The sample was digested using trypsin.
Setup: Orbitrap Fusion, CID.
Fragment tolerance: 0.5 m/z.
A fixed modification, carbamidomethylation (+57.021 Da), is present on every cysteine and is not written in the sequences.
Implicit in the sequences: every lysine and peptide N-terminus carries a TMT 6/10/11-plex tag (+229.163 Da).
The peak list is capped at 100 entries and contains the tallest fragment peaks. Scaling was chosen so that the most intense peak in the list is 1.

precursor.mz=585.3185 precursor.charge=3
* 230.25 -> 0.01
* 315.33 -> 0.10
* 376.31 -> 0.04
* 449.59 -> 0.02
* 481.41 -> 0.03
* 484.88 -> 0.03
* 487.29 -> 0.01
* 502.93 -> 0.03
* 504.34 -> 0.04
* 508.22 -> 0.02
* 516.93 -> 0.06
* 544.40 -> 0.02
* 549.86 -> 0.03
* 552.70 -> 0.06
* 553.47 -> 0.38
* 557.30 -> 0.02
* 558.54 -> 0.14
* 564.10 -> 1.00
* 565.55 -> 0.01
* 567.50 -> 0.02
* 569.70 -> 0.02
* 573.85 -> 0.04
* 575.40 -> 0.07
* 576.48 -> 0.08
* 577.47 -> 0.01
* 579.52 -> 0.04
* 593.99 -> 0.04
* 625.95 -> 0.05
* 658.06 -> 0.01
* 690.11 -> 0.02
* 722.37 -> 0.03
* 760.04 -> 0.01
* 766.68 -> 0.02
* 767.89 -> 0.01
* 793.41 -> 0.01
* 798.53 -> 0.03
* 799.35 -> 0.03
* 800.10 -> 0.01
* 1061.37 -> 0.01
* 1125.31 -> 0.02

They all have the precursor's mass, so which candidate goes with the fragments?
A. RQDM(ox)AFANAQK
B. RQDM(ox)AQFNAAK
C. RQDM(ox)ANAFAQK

RQDM(ox)ANAFAQK (C).

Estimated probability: 99%
Labelled peaks: y3-NH3 at 558.54 | b3++ at 315.33 | y3 at 575.40 | b7++ at 516.93 | b9++ at 625.95 | y2 at 504.34 | y1 at 376.31 | parent-H2O+++ at 579.52 | y4 at 722.37